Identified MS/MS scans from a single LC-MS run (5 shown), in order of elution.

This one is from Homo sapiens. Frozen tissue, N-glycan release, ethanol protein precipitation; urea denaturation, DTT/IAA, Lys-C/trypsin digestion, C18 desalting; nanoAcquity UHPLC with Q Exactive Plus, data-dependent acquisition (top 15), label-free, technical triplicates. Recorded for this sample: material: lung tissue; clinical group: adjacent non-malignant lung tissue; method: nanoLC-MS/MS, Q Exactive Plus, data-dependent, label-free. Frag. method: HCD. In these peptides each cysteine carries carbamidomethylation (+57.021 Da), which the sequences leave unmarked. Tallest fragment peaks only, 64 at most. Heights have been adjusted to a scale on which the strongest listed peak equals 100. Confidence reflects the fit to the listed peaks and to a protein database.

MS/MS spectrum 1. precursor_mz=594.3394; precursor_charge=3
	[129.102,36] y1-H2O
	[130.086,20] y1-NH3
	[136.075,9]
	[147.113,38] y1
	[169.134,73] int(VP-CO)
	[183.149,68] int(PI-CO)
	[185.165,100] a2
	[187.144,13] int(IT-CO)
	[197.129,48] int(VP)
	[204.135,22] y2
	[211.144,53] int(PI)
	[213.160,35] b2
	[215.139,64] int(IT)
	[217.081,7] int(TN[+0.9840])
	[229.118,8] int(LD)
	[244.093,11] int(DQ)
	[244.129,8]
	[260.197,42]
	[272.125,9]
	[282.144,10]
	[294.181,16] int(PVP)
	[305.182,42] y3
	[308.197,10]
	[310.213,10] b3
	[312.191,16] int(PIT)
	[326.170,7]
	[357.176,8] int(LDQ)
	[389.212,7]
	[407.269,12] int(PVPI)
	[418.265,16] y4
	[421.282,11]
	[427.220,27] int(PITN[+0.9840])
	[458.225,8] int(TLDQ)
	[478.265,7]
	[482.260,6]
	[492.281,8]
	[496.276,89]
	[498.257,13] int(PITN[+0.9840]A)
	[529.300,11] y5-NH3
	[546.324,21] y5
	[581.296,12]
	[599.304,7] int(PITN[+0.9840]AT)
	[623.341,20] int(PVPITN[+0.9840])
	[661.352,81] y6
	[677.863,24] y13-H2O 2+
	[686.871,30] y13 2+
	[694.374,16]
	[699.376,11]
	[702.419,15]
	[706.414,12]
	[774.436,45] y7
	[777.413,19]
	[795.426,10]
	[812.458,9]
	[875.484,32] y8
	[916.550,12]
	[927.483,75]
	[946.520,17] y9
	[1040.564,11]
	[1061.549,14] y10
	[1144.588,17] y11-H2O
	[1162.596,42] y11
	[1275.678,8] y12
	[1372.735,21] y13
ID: LVPVPITN[+0.9840]ATLDQITGK
ID confidence: 0.99

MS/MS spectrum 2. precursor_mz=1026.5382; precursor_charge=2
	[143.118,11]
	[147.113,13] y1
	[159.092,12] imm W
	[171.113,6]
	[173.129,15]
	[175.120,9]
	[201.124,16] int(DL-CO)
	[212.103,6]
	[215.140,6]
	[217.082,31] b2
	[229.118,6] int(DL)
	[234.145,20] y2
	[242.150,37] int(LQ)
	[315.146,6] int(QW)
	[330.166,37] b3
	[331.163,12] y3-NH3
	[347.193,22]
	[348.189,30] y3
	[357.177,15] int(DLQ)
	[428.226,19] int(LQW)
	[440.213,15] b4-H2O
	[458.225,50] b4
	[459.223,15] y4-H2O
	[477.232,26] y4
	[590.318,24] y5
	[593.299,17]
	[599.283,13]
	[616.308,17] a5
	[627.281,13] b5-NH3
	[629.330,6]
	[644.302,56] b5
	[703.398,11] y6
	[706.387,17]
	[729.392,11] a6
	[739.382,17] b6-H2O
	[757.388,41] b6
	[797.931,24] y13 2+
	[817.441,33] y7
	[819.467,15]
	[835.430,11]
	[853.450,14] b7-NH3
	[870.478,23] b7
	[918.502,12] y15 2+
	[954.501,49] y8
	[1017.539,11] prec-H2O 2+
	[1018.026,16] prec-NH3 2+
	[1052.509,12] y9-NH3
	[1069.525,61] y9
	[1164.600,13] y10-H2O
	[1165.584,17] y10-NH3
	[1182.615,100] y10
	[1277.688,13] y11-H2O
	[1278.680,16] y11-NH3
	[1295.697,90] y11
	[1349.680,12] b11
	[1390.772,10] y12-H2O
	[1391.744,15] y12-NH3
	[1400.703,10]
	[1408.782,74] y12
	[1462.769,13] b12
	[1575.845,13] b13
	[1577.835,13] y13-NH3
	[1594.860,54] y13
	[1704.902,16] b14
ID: TDLQWLILDHNLLENSK
ID confidence: 0.99

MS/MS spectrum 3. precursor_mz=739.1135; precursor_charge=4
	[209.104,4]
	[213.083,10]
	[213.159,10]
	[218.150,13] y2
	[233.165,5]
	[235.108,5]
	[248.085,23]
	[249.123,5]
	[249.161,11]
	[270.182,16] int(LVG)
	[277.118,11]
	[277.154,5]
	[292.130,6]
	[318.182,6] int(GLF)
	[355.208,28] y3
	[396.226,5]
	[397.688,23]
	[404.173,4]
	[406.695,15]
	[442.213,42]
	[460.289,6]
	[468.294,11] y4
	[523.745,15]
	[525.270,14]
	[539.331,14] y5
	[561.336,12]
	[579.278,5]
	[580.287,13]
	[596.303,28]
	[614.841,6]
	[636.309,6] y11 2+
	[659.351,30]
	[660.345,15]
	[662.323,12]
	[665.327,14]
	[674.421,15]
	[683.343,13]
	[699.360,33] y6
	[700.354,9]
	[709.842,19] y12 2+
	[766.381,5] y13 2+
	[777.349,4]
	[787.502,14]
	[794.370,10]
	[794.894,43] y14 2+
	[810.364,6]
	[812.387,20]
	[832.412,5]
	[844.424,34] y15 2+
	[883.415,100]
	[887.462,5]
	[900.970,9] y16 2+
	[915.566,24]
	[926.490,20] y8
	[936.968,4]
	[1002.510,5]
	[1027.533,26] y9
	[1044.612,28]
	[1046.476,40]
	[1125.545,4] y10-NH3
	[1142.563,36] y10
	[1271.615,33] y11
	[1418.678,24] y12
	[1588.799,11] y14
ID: [+43.0058]-M[+15.9949]ALQEASEAYLVGLFEDTNLCAIHAK
ID confidence: 0.90

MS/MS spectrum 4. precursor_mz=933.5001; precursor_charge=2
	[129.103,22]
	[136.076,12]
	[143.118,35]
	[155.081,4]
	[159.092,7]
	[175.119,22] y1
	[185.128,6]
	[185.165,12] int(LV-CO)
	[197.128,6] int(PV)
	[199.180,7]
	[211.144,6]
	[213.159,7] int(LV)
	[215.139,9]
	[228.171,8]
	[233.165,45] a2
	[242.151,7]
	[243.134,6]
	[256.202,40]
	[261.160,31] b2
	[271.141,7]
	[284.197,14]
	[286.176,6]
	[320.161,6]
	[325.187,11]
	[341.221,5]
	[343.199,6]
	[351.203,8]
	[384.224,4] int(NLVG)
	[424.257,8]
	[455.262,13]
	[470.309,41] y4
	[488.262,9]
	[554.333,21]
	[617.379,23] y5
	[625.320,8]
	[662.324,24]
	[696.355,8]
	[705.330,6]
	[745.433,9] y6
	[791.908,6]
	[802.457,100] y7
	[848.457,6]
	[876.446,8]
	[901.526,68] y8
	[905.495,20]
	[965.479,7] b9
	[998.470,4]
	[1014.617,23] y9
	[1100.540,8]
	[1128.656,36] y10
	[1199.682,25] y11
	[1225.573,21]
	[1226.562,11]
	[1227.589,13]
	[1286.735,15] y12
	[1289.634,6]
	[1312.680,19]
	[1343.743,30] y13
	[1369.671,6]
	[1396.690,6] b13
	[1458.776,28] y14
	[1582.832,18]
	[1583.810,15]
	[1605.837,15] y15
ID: FLFDGSANLVGQFPVVR
ID confidence: 0.99

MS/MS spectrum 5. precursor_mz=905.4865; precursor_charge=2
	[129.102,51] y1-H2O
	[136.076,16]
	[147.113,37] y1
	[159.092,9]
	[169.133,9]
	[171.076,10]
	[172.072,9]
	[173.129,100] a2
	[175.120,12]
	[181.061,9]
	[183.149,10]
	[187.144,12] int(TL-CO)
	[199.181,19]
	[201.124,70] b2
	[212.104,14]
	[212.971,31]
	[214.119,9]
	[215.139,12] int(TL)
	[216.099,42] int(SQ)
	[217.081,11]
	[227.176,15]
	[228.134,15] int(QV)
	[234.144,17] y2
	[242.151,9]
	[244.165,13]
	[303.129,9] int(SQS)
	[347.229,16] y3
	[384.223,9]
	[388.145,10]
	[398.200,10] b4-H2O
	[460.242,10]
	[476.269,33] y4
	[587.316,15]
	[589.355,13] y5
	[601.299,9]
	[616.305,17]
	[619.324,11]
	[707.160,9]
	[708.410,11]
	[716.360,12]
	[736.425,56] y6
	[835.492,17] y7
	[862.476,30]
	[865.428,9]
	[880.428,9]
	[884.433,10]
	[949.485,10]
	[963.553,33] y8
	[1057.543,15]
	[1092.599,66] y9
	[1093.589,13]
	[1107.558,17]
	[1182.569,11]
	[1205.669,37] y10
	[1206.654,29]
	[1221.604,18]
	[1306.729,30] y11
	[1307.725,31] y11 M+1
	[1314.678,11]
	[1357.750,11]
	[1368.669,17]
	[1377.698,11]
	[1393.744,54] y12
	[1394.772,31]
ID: SLSQSTLEQVFLELSK isolated at M+1
ID confidence: 0.90